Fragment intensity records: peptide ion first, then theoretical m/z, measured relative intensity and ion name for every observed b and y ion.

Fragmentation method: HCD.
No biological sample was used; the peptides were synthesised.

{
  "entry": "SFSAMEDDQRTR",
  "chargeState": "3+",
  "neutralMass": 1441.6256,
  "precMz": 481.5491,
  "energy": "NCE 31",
  "msms": [[604.77, 100, "y10 2+"], [280.67, 19, "y4 2+"], [561.25, 18, "y9 2+"], [525.74, 15, "y8 2+"], [235.11, 9, "b2"], [338.18, 9, "y5 2+"], [395.69, 4, "y6 2+"], [460.22, 4, "y7 2+"], [560.33, 4, "y4"], [175.12, 3, "y1"], [678.30, 3, "y11 2+"], [276.17, 2, "y2"], [322.14, 1, "b3"]]
}

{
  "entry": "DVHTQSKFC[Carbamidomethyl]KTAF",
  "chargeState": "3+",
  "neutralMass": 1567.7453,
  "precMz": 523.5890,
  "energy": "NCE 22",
  "msms": [[677.83, 100, "y11 2+"], [609.30, 74, "y10 2+"], [352.16, 36, "b3"], [702.34, 32, "b12 2+"], [166.09, 30, "y1"], [666.82, 18, "b11 2+"], [773.37, 16, "y6"], [215.10, 12, "b2"], [387.19, 12, "y6 2+"], [558.78, 10, "y9 2+"], [626.30, 10, "y5"], [398.70, 8, "b7 2+"], [472.24, 8, "b8 2+"], [494.75, 8, "y8 2+"], [668.30, 8, "b6"], [796.39, 8, "b7"], [237.12, 6, "y2"], [616.30, 6, "b10 2+"], [453.21, 4, "b4"], [581.27, 4, "b5"], [451.23, 2, "y7 2+"]]
}

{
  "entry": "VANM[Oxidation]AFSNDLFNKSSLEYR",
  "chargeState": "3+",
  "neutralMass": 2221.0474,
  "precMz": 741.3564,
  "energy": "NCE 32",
  "msms": [[754.37, 100, "y6"], [860.42, 88, "y14 2+"], [786.89, 66, "y13 2+"], [175.12, 64, "y1"], [895.94, 64, "y15 2+"], [338.18, 58, "y2"], [996.51, 53, "y8"], [171.11, 47, "b2"], [667.34, 44, "y5"], [285.16, 38, "b3"], [1143.58, 38, "y9"], [882.47, 34, "y7"], [628.84, 27, "y10 2+"], [432.19, 25, "b4"], [467.22, 20, "y3"], [743.37, 19, "y12 2+"], [572.29, 11, "y9 2+"], [580.31, 9, "y4"], [686.35, 8, "y11 2+"], [498.76, 6, "y8 2+"], [503.23, 6, "b5"]]
}

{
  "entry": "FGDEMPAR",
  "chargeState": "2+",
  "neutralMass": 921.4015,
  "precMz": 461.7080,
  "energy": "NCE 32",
  "msms": [[775.34, 100, "y7"], [343.21, 53, "y3"], [718.32, 49, "y6"], [603.29, 42, "y5"], [474.25, 41, "y4"], [175.12, 22, "y1"], [205.10, 22, "b2"], [320.12, 17, "b3"], [449.17, 5, "b4"], [246.16, 3, "y2"]]
}